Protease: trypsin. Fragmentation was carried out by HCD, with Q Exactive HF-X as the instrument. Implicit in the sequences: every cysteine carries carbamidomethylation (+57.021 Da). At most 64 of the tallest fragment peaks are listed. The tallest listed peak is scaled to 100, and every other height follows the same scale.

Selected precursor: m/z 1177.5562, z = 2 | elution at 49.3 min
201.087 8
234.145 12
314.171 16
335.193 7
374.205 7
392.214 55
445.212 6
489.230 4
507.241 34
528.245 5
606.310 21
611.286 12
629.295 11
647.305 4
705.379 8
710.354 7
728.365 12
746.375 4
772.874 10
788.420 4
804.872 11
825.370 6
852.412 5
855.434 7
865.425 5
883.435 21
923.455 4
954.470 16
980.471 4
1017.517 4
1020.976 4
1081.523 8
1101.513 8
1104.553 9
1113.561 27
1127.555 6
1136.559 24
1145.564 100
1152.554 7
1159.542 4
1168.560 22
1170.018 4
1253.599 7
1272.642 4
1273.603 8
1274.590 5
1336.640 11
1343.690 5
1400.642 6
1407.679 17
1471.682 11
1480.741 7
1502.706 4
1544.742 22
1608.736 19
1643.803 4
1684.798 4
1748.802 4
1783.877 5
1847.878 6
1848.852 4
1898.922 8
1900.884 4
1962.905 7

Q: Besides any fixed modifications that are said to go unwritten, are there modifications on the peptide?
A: Yes: oxidation on M10 and oxidation on M15.

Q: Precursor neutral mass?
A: 2353.098 Da, where the mass equals 2 times (m/z − 1.00728).

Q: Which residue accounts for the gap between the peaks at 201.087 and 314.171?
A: The spacing comes out at 113.084. That corresponds to leucine or isoleucine (L/I), residue mass 113.084.

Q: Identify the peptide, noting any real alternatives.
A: EALMTTVHAM[Oxidation]TATQM[Oxidation]VVDGTSK (confidence 0.99)

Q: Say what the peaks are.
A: 201.087 = b2; 234.145 = y2; 314.171 = b3; 335.193 = y3; 374.205 = y4-H2O; 392.214 = y4; 445.212 = b4; 489.230 = y5-H2O; 507.241 = y5; 528.245 = b5-H2O; 606.310 = y6; 629.295 = b6-H2O; 647.305 = b6; 705.379 = y7; 728.365 = b7-H2O; 746.375 = b7; 772.874 = y15-CH4SO²⁺; 788.420 = y8-CH4SO; 804.872 = y15²⁺; 825.370 = b15²⁺; 852.412 = y8; 855.434 = a8; 865.425 = b8-H2O; 883.435 = b8; 954.470 = b9; 980.471 = y9; 1017.517 = y10-CH4SO; 1020.976 = y19²⁺; 1081.523 = y10; 1101.513 = b10; 1145.564 = parent-CH4SO²⁺; 1152.554 = y11; 1168.560 = parent-H2O²⁺; 1253.599 = y12; 1273.603 = b12; 1336.640 = y13-CH4SO; 1400.642 = y13; 1407.679 = y14-CH4SO; 1471.682 = y14; 1502.706 = b14; 1544.742 = y15-CH4SO; 1608.736 = y15; 1643.803 = y16-CH4SO; 1684.798 = b16-CH4SO; 1748.802 = b16; 1783.877 = b17-CH4SO; 1847.878 = b17; 1962.905 = b18

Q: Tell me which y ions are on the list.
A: y2, y3, y4, y5, y6, y7, y8, y9, y10, y11, y12, y13, y14, y15 and y19.

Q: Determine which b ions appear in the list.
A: b2, b3, b4, b6, b7, b8, b9, b10, b12, b14, b15, b16, b17 and b18.

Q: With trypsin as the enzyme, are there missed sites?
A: Zero missed sites.

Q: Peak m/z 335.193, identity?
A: m/z 335.193 is y3: the last 3 residues (TSK), charge 1+.